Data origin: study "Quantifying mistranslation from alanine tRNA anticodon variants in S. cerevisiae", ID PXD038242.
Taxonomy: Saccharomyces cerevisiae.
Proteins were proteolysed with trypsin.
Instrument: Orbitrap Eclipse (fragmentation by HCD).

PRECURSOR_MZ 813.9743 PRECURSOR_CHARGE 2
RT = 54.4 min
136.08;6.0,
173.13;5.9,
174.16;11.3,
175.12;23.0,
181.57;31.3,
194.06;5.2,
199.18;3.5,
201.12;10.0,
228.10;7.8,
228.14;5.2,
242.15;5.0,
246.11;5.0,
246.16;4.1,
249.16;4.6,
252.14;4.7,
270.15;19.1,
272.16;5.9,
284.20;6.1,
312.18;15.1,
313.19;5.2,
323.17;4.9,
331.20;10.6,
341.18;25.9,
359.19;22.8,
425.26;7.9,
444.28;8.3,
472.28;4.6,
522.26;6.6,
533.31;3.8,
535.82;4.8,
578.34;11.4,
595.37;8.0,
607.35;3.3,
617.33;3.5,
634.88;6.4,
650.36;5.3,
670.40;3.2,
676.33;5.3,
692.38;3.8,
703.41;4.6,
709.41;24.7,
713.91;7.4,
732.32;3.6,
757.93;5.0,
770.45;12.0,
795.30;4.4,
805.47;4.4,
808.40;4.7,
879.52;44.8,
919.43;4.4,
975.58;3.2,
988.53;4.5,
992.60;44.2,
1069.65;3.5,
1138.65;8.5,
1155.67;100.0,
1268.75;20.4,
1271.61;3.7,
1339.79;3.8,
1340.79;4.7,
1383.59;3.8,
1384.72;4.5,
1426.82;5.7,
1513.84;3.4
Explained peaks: 175.12 y1, 312.18 y2, 425.26 y3, 595.37 y4, 709.41 y5, 879.52 y6, 992.60 y7, 1155.67 y8, 578.34 y8^2, 1268.75 y9, 634.88 y9^2, 1339.79 y10, 670.40 y10^2, 1426.82 y11, 713.91 y11^2, 201.12 b2, 359.19 b4, 472.28 b5, 692.38 y5-NH3, 975.58 y7-NH3, 1138.65 y8-NH3, 270.15 b3-H2O, 341.18 b4-H2O, 617.33 b6-H2O, 173.13 a2, 331.20 a4, 444.28 a5, 805.47 prec-NH3^2, 228.10 int(SSA-H2O), 246.11 int(SSA), 272.16 int(SAI), 284.20 int(LK[Acetyl]), 136.08 immonium Y, 1340.79 y10+i
Best hit: LSSAIYLK[Acetyl]NK[Acetyl]IHR
Certainty: high, 90%
Formula: C74H123N21O20 | Explained intensity: 74%